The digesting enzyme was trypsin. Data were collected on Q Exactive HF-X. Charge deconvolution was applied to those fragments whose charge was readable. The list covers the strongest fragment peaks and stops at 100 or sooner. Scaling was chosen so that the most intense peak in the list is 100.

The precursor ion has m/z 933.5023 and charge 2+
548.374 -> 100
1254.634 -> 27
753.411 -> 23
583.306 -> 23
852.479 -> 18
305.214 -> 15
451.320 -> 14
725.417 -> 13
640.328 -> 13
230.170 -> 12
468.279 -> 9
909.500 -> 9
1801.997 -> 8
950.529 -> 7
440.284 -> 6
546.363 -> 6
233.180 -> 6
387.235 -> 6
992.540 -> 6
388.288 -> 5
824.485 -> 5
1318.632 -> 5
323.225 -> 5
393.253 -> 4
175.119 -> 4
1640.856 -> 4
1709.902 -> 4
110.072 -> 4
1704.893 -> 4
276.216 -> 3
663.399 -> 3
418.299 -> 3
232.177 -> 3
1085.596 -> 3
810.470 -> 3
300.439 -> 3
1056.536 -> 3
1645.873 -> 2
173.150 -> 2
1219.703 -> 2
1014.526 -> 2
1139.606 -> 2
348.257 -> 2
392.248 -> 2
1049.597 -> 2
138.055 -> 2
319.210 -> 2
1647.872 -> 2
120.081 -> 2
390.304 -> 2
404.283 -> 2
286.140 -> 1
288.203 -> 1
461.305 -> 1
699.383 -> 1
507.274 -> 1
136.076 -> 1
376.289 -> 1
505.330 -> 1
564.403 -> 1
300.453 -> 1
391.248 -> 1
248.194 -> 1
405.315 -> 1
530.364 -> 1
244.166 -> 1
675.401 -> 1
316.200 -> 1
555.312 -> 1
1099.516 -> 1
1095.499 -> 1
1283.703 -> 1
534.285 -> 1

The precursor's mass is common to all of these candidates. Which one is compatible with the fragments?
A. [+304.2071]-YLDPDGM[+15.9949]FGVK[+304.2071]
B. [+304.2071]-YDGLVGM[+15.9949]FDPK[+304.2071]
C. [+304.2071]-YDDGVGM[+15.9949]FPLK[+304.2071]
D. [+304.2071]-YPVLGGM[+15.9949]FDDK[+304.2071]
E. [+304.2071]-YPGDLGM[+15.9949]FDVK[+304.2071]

Best fit: B
Tally of matched b and y ions: 2 for A, 14 for B, 5 for C, 2 for D and 2 for E.

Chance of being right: 0.99
Peaks accounted for: imm(F) = 120.081; imm(Y) = 136.076; int. DGL = 286.140; cleaved tag = 305.214; a1 = 440.284; y1 = 451.320; b1 = 468.279; y2-H2O = 530.364; y2 = 548.374; a2 = 555.312; b2 = 583.306; b3 = 640.328; y3 = 663.399; a4 = 725.417; b4 = 753.411; y4 = 810.470; a5 = 824.485; b5 = 852.479; b6 = 909.500; y6-CH4SO = 950.529; b7-CH4SO = 992.540; y6 = 1014.526; y7-CH4SO = 1049.597; b7 = 1056.536; b8-CH4SO = 1139.606; y9-CH4SO = 1219.703; b9-CH4SO = 1254.634; y9 = 1283.703; b9 = 1318.632